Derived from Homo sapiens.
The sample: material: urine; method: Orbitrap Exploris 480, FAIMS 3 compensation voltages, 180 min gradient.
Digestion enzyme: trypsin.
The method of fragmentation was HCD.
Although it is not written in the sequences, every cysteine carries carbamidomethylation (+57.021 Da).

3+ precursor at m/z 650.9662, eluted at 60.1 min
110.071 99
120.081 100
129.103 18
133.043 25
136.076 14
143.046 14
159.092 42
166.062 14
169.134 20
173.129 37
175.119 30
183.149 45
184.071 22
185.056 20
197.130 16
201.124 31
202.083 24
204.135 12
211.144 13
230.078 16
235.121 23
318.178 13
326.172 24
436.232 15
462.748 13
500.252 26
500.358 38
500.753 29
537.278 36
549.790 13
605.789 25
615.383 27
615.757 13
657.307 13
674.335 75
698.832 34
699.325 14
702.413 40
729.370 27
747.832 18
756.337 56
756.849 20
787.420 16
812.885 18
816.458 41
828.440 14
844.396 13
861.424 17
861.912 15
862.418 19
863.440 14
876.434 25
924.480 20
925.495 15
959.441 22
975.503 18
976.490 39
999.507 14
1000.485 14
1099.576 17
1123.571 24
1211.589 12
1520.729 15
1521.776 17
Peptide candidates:
#1 NDPLDWNGDHIHTNFR (0.99)
Molecular formula: C85H119N27O27; Theoretical neutral mass: 1949.8769 Da; Share of listed intensity explained: 46%; Bonds covered: 11 of 15; Protein match: Membrane-bound transcription factor site-1 protease (MBTPS1, Q14703); Taxon: Homo sapiens; Measured neutral mass: 1949.877 Da; Residues whose order the peaks leave open: N1-D2, N7-D9, N14-F15
Assigned peaks: 175.119 [y1+]; 436.232 [y3+]; 537.278 [y4+]; 674.335 [y5+]; 787.420 [y6+]; 924.480 [y7+]; 462.748 [y7++]; 605.789 [y10++]; 698.832 [y11++]; 756.337 [y12++]; 812.885 [y13++]; 861.424 [y14++]; 230.078 [b2+]; 657.307 [y5-NH3+]; 747.832 [y12-NH3++]; 202.083 [a2+]; 183.149 [internal PL-CO]; 211.144 [internal PL]; 326.172 [internal DPL]; 110.071 [imm(H)]; 120.081 [imm(F)]; 159.092 [imm(W)]